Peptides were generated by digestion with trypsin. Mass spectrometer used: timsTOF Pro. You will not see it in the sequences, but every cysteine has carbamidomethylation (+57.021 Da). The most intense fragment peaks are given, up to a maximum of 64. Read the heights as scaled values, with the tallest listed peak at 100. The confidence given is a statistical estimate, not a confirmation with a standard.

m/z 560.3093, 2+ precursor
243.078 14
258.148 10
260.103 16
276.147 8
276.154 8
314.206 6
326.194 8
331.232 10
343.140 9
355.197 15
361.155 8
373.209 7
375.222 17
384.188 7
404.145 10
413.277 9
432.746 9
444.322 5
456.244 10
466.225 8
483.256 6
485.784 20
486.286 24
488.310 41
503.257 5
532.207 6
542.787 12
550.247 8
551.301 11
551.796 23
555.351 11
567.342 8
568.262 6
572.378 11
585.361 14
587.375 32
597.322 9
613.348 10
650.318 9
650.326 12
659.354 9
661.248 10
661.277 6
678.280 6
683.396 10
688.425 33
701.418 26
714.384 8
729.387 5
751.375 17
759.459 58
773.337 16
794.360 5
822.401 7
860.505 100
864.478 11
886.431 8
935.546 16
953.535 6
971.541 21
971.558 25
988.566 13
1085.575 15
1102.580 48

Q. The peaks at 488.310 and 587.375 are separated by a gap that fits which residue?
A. With a residue mass of 99.068, valine (V) matches the gap of 99.065.

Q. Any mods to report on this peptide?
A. No, none.

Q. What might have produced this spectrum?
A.
1. MQTATVLVEK, confident

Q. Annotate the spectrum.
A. 243.08: b2-NH3; 258.15: y2-H2O; 260.10: b2; 276.15: y2; 314.21: int. TVL; 343.14: b3-H2O; 361.16: b3; 373.21: int. TATV; 375.22: y3; 413.28: int. TVLV; 485.78: y9-H2O 2+; 488.31: y4; 551.30: parent-H2O 2+; 551.80: parent-NH3 2+; 587.38: y5; 688.43: y6; 759.46: y7; 860.51: y8; 971.54: y9-NH3; 988.57: y9
Another precursor seems to contribute: QEYEQLIAK, 2+, precursor 561.30. Ions: 331.23: y3; 572.38: y5; 701.42: y6; 864.48: y7